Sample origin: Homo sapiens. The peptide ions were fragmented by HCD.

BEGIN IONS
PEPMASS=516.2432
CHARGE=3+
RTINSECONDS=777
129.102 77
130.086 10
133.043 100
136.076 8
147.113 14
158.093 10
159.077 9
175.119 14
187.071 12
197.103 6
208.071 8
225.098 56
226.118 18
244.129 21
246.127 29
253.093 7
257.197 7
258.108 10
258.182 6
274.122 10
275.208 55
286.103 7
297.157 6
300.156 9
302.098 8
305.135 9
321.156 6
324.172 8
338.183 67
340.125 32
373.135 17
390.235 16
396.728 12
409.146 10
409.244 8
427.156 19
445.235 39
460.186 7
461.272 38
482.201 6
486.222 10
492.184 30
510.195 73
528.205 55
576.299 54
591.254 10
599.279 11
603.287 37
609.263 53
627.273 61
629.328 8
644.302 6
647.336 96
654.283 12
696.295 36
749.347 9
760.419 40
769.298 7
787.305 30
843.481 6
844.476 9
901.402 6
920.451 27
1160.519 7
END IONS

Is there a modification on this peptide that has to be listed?
Yes - carbamidomethylation on C7.

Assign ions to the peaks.
y1-H2O 129.102 | y1-NH3 130.086 | immonium C(cam) 133.043 | y1 147.113 | internal AD-CO 159.077 | internal AD 187.071 | a2 197.103 | b2 225.098 | internal DK 244.129 | internal C(cam)L-CO 246.127 | internal HD 253.093 | y2-H2O 257.197 | internal ADA 258.108 | y2-NH3 258.182 | internal C(cam)L 274.122 | y2 275.208 | internal LAD 300.156 | internal DAD 302.098 | b6-H2O^2+ 305.135 | y6^2+ 324.172 | b3 340.125 | internal ADAD 373.135 | y3 390.235 | b4-H2O 409.146 | b4 427.156 | internal C(cam)LAD 460.186 | y4 461.272 | b5-H2O 510.195 | b5 528.205 | y5 576.299 | a6 599.279 | b6-H2O 609.263 | b6 627.273 | y6-H2O 629.328 | y6 647.336 | y7 760.419 | b7-H2O 769.298 | b7 787.305 | y8 920.451

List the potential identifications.
SHDSTVC(cam)LADADKK [0.99]

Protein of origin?
Actin-related protein 2/3 complex subunit 1B (ARPC1B, O15143), residues 221 to 234.

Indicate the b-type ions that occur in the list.
b2, b3, b4, b5, b6 and b7.

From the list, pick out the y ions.
y1, y2, y3, y4, y5, y6, y7 and y8.